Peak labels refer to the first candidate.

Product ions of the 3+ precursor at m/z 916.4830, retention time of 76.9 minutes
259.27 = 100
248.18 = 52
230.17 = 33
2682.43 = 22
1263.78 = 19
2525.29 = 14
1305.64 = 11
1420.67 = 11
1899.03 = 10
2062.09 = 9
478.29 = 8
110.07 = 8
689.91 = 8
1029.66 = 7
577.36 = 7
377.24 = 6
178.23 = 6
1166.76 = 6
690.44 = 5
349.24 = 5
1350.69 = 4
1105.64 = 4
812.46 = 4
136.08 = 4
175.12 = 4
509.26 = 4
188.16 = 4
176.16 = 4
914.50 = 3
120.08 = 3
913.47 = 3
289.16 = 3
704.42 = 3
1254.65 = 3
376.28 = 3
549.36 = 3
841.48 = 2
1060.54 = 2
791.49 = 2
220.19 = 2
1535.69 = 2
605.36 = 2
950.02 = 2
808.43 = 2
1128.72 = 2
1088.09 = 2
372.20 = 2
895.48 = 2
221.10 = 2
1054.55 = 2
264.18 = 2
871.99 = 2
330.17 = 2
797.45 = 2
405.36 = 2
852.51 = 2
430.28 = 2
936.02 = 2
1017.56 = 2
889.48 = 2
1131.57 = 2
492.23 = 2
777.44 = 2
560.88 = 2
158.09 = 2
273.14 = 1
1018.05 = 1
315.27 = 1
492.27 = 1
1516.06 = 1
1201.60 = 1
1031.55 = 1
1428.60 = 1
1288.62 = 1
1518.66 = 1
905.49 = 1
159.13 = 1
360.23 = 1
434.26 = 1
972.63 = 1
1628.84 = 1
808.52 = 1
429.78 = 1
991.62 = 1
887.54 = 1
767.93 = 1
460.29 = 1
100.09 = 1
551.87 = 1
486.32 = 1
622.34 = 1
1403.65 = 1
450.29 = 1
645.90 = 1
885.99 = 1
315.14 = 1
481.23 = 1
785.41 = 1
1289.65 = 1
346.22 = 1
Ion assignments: 175.12 -> y1+ | 289.16 -> y3+ | 377.24 -> b1+ | 478.29 -> b2+ | 577.36 -> b3+ | 690.44 -> b4+ | 791.49 -> b5+ | 1263.78 -> b7+ | 689.91 -> b8++ | 812.46 -> b11++ | 885.99 -> b12++ | 914.50 -> b13++ | 1899.03 -> b14+ | 950.02 -> b14++ | 2062.09 -> b15+ | 1031.55 -> b15++ | 1088.09 -> b16++ | 158.09 -> y1-NH3+ | 372.20 -> y4-CH4SO+ | 509.26 -> y5-CH4SO+ | 622.34 -> y6-CH4SO+ | 785.41 -> y7-CH4SO+ | 913.47 -> y9-CH4SO+ | 1060.54 -> y10-CH4SO+ | 1131.57 -> y11-CH4SO+ | 1305.64 -> y13-CH4SO+ | 1420.67 -> y14-CH4SO+ | 1535.69 -> y15-CH4SO+ | 767.93 -> b10-H2O++ | 905.49 -> b13-H2O++ | 349.24 -> a1+ | 450.29 -> a2+ | 549.36 -> a3+ | 110.07 -> immonium H | 120.08 -> immonium F | 136.08 -> immonium Y | 230.17 -> tag ion
Possible sequences:
* (tmt)-FTVLTK(tmt)DDSSAFGAYLHM(ox)GGR	99%
Calculated mass: 2746.4154 Da
Intensity explained: 39%
Protein match: Elongation factor Ts (tsf, P80700)
Position in protein: 141-161
Protein's organism: Bacillus subtilis
Order not shown by the fragments: K6-D7, S9-A11, H17-M18

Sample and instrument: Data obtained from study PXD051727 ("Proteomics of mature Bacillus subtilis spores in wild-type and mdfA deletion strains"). The biological source of the sample is Bacillus subtilis PY79. The sample: strain: PY79; material: mature spores; extract: high pH reversed-phase peptide fraction; fraction: 7. The digestion used trypsin. Instrument of acquisition: Orbitrap Fusion.